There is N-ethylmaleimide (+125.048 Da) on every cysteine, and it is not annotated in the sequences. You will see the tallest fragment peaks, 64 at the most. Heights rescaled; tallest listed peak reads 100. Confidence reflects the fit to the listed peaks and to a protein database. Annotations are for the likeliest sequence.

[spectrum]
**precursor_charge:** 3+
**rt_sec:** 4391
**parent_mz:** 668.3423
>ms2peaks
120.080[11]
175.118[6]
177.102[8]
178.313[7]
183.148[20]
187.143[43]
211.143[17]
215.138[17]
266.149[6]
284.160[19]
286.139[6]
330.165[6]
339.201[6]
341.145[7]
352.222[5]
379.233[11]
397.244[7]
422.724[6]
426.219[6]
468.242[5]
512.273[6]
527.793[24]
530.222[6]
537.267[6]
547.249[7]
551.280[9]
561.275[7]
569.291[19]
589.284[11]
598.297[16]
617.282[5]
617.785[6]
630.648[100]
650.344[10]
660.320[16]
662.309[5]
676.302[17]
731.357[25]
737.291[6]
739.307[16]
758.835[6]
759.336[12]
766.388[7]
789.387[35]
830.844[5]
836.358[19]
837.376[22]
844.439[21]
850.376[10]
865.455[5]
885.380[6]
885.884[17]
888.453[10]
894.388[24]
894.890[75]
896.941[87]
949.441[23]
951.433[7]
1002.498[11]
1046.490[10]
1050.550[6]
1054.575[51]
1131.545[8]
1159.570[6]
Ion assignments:
y1 175.118
y3 426.219
y4 589.284
y5 660.320
y6 731.357
y7 844.439
y7(2+) 422.724
y9 1054.575
y9(2+) 527.793
y16(2+) 896.941
y16(3+) 598.297
y17(3+) 630.648
b2 211.143
b6 551.280
b8 850.376
b9 949.441
b10 1046.490
b11 1159.570
a2 183.148
internal-PGGE 341.145
Interpretation: IPPGGECAVPILAAYHNR (99%)
Modifications: only the fixed ones | Explained intensity: 46% | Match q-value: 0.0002 | Order not shown by the fragments: P3-E6, C7-A8, H16-N17

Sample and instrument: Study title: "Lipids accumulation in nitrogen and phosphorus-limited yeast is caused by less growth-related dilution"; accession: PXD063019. The study's record names Yarrowia lipolytica and Rhodotorula toruloides. Recorded for this sample: strain: IFO0880; material: cells; method: label-free data-dependent acquisition, Orbitrap Fusion Lumos. Cleavage enzyme: trypsin. Precursor fragmentation: HCD.